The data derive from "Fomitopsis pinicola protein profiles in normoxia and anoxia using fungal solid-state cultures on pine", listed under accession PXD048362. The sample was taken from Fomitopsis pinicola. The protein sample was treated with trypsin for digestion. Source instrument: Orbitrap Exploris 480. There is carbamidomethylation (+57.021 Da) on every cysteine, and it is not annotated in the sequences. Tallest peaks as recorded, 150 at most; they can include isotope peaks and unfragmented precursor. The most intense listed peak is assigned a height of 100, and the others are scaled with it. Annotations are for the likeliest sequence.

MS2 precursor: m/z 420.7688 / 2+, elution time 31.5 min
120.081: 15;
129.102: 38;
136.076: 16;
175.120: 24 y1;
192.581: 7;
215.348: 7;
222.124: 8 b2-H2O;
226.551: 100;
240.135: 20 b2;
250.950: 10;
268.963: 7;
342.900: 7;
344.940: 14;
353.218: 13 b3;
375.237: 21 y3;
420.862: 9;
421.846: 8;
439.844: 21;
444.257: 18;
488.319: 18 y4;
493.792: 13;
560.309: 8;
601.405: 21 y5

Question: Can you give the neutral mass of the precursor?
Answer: It comes to 839.523 Da, via (m/z − 1.00728) × 2.

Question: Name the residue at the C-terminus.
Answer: The residue is arginine (R).

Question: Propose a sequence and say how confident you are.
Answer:
#1 [-17.0265]-QKIIISR - 98%

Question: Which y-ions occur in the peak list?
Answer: y1, y3, y4 and y5.

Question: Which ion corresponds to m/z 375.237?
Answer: Ion: y3. m/z: 375.237. Corresponds to the last 3 residues (ISR), charge 1+.

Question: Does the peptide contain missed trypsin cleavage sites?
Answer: Cleavage did not occur after K2; the total is 1.